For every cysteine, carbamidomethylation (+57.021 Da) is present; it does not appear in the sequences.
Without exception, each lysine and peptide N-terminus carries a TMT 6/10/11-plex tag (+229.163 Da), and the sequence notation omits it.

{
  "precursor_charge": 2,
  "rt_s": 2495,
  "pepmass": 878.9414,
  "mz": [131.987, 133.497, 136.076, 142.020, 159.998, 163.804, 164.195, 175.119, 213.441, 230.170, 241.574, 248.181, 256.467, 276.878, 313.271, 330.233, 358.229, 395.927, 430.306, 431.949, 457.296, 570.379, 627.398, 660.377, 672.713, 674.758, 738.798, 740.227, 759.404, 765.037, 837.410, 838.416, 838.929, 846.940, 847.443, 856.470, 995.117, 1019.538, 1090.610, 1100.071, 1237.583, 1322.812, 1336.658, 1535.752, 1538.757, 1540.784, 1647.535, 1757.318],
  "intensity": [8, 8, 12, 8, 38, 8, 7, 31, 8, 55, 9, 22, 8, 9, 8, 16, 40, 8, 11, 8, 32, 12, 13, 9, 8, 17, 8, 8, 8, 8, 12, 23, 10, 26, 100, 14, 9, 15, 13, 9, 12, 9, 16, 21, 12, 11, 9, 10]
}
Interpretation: QVLGNDYVM[Oxidation]STER, 99%
Mods: oxidation on M9
Elemental formula: C71[13C]4H122N19[15N]O26S
Monoisotopic mass: 1755.8664 Da
Error: +1.0 ppm
Share of listed intensity explained: 36%
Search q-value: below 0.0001
Stretches of unproven order: N5-D6, V8-E12
Peak annotations: 136.076 -> Imm-Y | 175.119 -> y1 | 230.170 -> whole tag | 330.233 -> a1 | 358.229 -> b1 | 457.296 -> b2 | 570.379 -> b3 | 627.398 -> b4 | 837.410 -> y7-CH4SO | 846.940 -> prec-CH4SO++ | 856.470 -> b6 | 1019.538 -> b7

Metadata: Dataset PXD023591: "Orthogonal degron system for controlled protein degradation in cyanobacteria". The sample analysed here came from Synechococcus elongatus PCC 7942 = FACHB-805. Sample conditions: strain: PCC 7942; method: TMT labelling, nanoLC-MS/MS Q Exactive HF-X, HCD DDA; mixed conditions: uninduced, 2 h induced, 4 h induced degron system (3 replicates each). Enzyme used for proteolysis: trypsin.